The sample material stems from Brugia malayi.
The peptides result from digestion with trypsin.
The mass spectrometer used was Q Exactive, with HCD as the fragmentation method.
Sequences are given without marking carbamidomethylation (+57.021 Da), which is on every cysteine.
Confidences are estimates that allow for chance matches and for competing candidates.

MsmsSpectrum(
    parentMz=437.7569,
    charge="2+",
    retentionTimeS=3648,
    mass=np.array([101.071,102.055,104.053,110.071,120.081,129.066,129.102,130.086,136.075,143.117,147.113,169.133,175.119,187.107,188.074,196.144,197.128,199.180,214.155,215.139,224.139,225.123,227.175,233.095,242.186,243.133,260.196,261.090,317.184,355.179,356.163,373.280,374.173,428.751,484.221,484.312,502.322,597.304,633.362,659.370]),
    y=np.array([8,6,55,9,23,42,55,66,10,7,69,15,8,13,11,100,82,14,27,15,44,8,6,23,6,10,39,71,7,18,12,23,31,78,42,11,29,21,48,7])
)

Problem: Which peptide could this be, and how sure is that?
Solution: QIMELLK
Conf.: 99%
Alternatives: none in contention

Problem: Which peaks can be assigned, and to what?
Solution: 101.071 [a1]; 102.055 [imm E]; 104.053 [imm M]; 129.102 [y1-H2O]; 130.086 [y1-NH3]; 147.113 [y1]; 199.180 [int(LL-CO)]; 214.155 [a2]; 215.139 [int(EL-CO)]; 224.139 [b2-H2O]; 225.123 [b2-NH3]; 227.175 [int(LL)]; 233.095 [int(ME-CO)]; 242.186 [y2-H2O]; 243.133 [int(EL)]; 260.196 [y2]; 261.090 [int(ME)]; 317.184 [y5++]; 355.179 [b3-H2O]; 356.163 [b3-NH3]; 373.280 [y3]; 374.173 [int(IME)]; 428.751 [precursor-H2O++]; 484.221 [b4-H2O]; 484.312 [y4-H2O]; 502.322 [y4]; 597.304 [b5-H2O]; 633.362 [y5]

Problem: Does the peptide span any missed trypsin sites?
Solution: No missed cleavages.

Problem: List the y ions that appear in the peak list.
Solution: y1, y2, y3, y4 and y5.

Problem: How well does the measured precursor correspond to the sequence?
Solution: The m/z should be 437.7570 in theory, so the error is -0.1 ppm.